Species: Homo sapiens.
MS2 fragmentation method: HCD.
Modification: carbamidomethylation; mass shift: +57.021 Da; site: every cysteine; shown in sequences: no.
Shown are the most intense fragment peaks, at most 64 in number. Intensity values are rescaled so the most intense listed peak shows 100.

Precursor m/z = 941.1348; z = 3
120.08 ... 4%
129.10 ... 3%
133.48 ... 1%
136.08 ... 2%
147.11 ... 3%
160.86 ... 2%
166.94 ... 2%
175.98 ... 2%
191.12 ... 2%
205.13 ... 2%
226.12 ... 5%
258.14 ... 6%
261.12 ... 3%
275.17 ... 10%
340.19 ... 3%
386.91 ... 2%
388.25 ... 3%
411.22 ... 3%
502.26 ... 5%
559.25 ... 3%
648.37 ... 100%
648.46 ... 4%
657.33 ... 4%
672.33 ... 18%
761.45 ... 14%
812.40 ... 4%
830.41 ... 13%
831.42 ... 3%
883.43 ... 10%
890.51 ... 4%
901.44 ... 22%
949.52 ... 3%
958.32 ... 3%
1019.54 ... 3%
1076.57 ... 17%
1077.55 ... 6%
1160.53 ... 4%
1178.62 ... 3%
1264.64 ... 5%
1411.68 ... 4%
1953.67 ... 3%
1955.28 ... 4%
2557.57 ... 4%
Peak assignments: 147.11 y1, 275.17 y2, 388.25 y3, 648.37 y5, 761.45 y6, 1019.54 y8, 1076.57 y9, 1264.64 y11, 1411.68 y12, 559.25 b5, 672.33 b6, 830.41 b8, 901.44 b9, 129.10 y1-18, 258.14 y2-17, 812.40 b8-18, 883.43 b9-18, 191.12 a2, 226.12 PQ internal, 261.12 PY internal, 340.19 PEI internal, 411.22 APEI internal, 502.26 PYLQ internal, 657.33 PEIAVM[Oxidation] internal, 120.08 immonium F, 136.08 immonium Y
Candidates, best first:
1. AFDPQLGTAPEIAVM[Oxidation]STGEEIPYLQK	very high
Mods: oxidation on M15
Chemical formula: C126H197N29O42S
Calculated monoisotopic mass: 2820.3892 Da
Mass error: -2.3 ppm
Matched intensity: 84%
Precursor neutral mass: 2820.383 Da
Order not shown by the fragments: A1-Q5, G7-T8, P10-V14, S16-T17, P22-Y23